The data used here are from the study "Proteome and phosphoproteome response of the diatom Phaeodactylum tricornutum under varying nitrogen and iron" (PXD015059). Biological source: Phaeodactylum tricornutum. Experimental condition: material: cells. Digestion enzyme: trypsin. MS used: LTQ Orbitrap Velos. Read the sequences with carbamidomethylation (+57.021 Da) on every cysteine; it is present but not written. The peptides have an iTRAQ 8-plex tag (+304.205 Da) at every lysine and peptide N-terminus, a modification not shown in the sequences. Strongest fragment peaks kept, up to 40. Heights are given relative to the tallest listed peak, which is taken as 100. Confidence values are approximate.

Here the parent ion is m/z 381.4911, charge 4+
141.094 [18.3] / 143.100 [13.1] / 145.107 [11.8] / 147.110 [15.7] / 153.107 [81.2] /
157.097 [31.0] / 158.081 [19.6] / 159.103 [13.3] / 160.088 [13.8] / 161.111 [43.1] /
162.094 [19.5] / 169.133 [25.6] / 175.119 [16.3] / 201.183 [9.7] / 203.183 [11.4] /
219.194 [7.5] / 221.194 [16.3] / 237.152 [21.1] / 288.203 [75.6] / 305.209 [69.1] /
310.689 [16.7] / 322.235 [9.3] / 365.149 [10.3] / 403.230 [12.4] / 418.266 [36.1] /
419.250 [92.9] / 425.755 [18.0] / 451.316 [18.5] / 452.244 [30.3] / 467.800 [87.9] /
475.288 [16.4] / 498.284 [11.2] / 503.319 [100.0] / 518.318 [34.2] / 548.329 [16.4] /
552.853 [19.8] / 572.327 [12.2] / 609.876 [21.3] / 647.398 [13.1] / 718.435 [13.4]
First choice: NVAVKDLR [firm, 99%]
Modified residues: only the fixed ones; Elemental formula: C53[13C]14H119N19[15N]2O18; Matched intensity: 55%; Bond coverage: 7 of 7; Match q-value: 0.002; Stretches of unproven order: none
Peaks accounted for:
175.119: y1
288.203: y2
403.230: y3
418.266: y4(2+)
467.800: y5(2+)
503.319: y6(2+)
552.853: y7(2+)
419.250: b1
518.318: b2
572.327: b3-NH3
609.876: b6-NH3(2+)
548.329: KD internal
647.398: VKD internal
718.435: AVKD internal
305.209: whole tag